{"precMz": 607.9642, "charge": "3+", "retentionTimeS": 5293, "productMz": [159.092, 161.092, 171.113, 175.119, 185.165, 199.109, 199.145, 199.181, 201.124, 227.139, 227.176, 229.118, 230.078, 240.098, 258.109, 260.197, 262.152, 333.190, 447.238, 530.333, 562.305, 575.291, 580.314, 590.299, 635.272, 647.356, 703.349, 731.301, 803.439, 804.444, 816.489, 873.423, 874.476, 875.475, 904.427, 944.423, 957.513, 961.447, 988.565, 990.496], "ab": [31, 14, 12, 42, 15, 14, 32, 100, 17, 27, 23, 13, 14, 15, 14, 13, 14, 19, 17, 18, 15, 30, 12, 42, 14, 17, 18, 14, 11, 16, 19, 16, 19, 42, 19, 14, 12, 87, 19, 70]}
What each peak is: {"y_1 +R": 175.12, "y_2 +S": 262.15, "y_3 +A": 333.19, "y_5 +QN": 575.29, "y_6 +Q": 703.35, "y_9 +GGS": 904.43, "y_10 +G": 961.45, "b_6": 635.27, "y_10-17": 944.42, "b_3-18": 258.11, "a_2": 161.09}
Putative IDs:
#1 TSSMLDLIGGGSQQNASR: 99%
Modified residues: none
Monoisotopic mass: 1820.8687 Da
Share of listed intensity explained: 29%
Cleavages seen: 8 of 17
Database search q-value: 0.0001
Residues the ladder does not order: T1-D6, G10-S12, Q14-N15

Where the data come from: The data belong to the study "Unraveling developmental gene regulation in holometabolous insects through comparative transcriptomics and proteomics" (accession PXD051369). Material from Bombyx mori was analysed. Sample conditions: material: whole animal; time: egg, freshly laid (white); stage: egg. Proteins were digested with trypsin. How were the spectra acquired? On Orbitrap Exploris 480, using HCD.